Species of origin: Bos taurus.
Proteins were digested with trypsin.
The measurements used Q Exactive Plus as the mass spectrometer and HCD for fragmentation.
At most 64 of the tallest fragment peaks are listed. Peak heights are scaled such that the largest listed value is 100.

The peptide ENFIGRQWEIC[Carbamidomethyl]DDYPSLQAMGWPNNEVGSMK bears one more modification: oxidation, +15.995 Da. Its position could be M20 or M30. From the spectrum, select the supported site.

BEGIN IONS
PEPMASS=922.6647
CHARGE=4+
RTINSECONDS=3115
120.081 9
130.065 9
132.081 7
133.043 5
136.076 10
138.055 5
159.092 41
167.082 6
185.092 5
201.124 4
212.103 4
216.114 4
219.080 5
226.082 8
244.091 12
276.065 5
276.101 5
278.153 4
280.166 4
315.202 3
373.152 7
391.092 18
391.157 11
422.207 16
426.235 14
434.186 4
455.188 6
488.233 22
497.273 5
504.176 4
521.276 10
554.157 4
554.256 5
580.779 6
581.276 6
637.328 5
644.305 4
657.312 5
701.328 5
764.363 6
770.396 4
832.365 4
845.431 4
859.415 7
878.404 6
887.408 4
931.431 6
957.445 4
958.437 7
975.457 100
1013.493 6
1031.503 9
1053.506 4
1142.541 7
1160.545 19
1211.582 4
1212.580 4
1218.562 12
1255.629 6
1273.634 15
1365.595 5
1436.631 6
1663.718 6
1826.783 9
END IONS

Judged by y4 at 422.207, y9^2+ at 488.233 and y9 at 975.457, the fit is to M20 and not to M30. ENFIGRQWEIC[Carbamidomethyl]DDYPSLQAM[Oxidation]GWPNNEVGSMK, modified at M20.

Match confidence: 99%
Peak labels: 278.153 [y2]; 422.207 [y4]; 521.276 [y5]; 764.363 [y7]; 878.404 [y8]; 975.457 [y9]; 488.233 [y9^2+]; 581.276 [y10^2+]; 1218.562 [y11]; 1365.595 [y12]; 1436.631 [y13]; 931.431 [y17^2+]; 244.091 [b2]; 391.157 [b3]; 845.431 [b7]; 1031.503 [b8]; 1160.545 [b9]; 580.779 [b9^2+]; 1273.634 [b10]; 637.328 [b10^2+]; 1663.718 [b13]; 832.365 [b13^2+]; 1826.783 [b14]; 957.445 [y9-18]; 958.437 [y9-17]; 226.082 [b2-18]; 373.152 [b3-18]; 1013.493 [b8-18]; 1142.541 [b9-18]; 1255.629 [b10-18]; 167.082 [PS-18 internal]; 185.092 [PS internal]; 201.124 [SL internal]; 212.103 [PN internal]; 219.080 [AM[Oxidation] internal]; 276.065 [C[Carbamidomethyl]D internal]; 276.101 [AM[Oxidation]G internal]; 391.092 [C[Carbamidomethyl]DD internal]; 426.235 [PSLQ internal]; 455.188 [PNNE internal]; 497.273 [PSLQA internal]; 504.176 [IC[Carbamidomethyl]DD internal]; 554.157 [C[Carbamidomethyl]DDY internal]; 554.256 [PNNEV internal]; 644.305 [PSLQAM[Oxidation] internal]; 120.081 [imm. F]; 133.043 [imm. C(cam)]; 136.076 [imm. Y]; 159.092 [imm. W]